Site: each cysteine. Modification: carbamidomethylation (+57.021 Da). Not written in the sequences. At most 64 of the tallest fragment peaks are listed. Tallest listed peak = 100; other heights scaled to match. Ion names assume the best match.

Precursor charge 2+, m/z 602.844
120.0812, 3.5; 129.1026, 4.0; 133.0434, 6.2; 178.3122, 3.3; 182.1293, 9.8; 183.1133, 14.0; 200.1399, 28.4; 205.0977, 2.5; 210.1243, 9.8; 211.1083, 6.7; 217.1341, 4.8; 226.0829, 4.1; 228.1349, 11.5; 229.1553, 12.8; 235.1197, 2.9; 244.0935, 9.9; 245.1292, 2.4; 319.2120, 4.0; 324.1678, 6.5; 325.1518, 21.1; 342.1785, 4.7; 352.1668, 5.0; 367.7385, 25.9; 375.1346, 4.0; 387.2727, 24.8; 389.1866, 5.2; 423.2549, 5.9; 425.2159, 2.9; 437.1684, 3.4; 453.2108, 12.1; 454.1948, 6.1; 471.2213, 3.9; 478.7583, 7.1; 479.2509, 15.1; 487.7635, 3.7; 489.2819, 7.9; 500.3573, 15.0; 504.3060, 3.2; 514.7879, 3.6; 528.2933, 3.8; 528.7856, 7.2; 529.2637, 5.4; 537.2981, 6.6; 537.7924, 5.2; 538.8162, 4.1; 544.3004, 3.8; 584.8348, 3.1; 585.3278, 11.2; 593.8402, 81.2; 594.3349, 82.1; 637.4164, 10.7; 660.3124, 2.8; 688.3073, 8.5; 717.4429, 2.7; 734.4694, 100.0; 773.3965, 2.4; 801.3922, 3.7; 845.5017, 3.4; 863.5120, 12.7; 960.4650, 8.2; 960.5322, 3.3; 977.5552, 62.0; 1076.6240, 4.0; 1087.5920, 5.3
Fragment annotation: y_3 +RVL 387.27; y_4 +I 500.36; y_5 +H 637.42; y_5++ 319.21; y_6 +P 734.47; y_6++ 367.74; y_7 +E 863.51; y_8 +N 977.56; y_8++ 489.28; y_9 +V 1076.62; y_9++ 538.82; b_2 +QV 228.13; b_3 +N 342.18; b_4 +E 471.22; b_8++ 487.76; b_9++ +V 537.30; y_6-NH3 717.44; y_7-H2O 845.50; y_7-H2O++ 423.25; y_8-NH3 960.53; b_2-H2O 210.12; b_2-NH3 211.11; b_3-H2O 324.17; b_3-NH3 325.15; b_4-H2O 453.21; b_4-NH3 454.19; b_6-NH3 688.31; b_7-NH3 801.39; b_8-H2O++ 478.76; b_8-NH3++ 479.25; b_9-H2O++ 528.29; b_9-NH3++ 528.79; a_2 200.14; prec-H2O++ 593.84; prec-NH3++ 594.33; internal NE-H2O 226.08; internal PH 235.12; internal NE 244.09; internal PHIR 504.31
Candidate peptides:
* QVNEPHIRVL [very high]
Formula: C53H89N17O15; Theoretical neutral mass: 1203.6724 Da; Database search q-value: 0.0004; Protein's organism: Homo sapiens; Precursor neutral mass: 1203.673 Da

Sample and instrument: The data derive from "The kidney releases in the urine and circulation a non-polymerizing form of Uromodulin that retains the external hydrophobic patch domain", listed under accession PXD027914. The sample was sourced from Homo sapiens. Experimental condition: method: Orbitrap Fusion Lumos, chymotrypsin digest, EThcD. The protease here was chymotrypsin. The spectra were recorded with HCD fragmentation.